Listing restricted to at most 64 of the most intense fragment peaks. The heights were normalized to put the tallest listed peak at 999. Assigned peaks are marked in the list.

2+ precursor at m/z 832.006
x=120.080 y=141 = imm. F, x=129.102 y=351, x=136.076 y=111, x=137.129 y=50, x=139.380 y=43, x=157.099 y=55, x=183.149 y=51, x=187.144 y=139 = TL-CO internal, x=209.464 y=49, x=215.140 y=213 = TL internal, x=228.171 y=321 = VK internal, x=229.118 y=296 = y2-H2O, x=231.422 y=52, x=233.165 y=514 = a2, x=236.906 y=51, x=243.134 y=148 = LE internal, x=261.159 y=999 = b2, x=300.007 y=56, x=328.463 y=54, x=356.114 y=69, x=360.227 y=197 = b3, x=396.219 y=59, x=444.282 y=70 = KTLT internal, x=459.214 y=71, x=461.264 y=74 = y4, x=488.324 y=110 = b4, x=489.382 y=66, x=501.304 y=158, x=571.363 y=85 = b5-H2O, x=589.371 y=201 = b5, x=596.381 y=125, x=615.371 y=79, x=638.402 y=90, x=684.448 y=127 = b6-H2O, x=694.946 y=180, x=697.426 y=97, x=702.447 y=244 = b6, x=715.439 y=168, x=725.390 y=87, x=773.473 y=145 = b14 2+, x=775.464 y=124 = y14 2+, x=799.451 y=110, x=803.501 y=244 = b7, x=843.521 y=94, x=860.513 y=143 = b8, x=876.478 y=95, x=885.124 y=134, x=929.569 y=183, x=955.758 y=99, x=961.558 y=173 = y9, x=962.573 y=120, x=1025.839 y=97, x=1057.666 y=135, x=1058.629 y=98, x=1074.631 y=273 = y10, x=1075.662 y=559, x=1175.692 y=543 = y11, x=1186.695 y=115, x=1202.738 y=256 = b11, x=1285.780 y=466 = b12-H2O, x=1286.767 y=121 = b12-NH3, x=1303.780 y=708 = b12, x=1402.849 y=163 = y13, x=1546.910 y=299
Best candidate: IFVKTLTGKTITLEV, probability 99%
Order taken from the database: K9-I11, L13-E14

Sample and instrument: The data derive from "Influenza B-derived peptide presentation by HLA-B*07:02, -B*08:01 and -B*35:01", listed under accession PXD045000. The sample was obtained from Homo sapiens. Recorded for this sample: strain: C1R.B*07:02; material: B-lymphoblastoid cells; genotype: transfected with HLA-B*07:02; treatment: uninfected; extract: HLA class I peptides immunopurified with W6/32 antibody; fraction: pool 8. There was no protease digestion in this experiment. Instrument of acquisition: Q Exactive.